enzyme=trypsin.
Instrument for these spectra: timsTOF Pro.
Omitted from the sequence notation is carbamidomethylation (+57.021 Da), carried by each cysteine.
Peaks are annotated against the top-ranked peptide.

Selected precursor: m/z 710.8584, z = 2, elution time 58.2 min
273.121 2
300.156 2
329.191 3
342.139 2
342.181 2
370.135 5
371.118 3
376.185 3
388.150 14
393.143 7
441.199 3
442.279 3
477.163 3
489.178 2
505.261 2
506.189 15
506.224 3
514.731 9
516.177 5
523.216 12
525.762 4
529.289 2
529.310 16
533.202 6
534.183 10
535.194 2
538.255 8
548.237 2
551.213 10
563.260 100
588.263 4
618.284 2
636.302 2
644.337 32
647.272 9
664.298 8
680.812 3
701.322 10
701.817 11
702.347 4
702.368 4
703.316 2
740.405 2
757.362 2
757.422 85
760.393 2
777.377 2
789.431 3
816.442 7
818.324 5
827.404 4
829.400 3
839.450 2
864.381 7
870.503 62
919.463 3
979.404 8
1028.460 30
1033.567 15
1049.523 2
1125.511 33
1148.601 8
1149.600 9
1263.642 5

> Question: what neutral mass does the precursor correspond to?
That works out to 1419.702 Da: (m/z − 1.00728) × 2.

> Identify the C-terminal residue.
It is arginine (R).

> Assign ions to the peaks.
329.191 y3+ +GPR, 442.279 y4+ +L, 529.310 y5+ +S, 644.337 y6+ +D, 757.422 y7+ +I, 870.503 y8+ +I, 1033.567 y9+ +Y, 1148.601 y10+ +D, 273.121 b3+ +SAN, 388.150 b4+ +D, 551.213 b5+ +Y, 664.298 b6+ +I, 777.377 b7+ +I, 740.405 y7-NH3+, 370.135 b4-H2O+, 371.118 b4-NH3+, 533.202 b5-H2O+, 534.183 b5-NH3+, 647.272 b6-NH3+, 523.216 a5+, 636.302 a6+, 702.347 prec-NH3++, 393.143 int NDY, 506.224 int NDYI, 1149.600 y10+ isotope

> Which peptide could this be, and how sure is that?
SANDYIIDSLGPR
Chance of being right: 0.99

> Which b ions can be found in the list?
b3, b4, b5, b6 and b7.

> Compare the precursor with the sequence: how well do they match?
From the calculated m/z, 710.8570, an error of +2.0 ppm follows.

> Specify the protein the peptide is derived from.
AAA+ ATPase domain-containing protein (OKA104_LOCUS8784, A0A814HQC6, Adineta steineri), residues 4129 to 4141 (other genes whose proteins hold it: 5).

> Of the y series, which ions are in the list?
y3, y4, y5, y6, y7, y8, y9 and y10.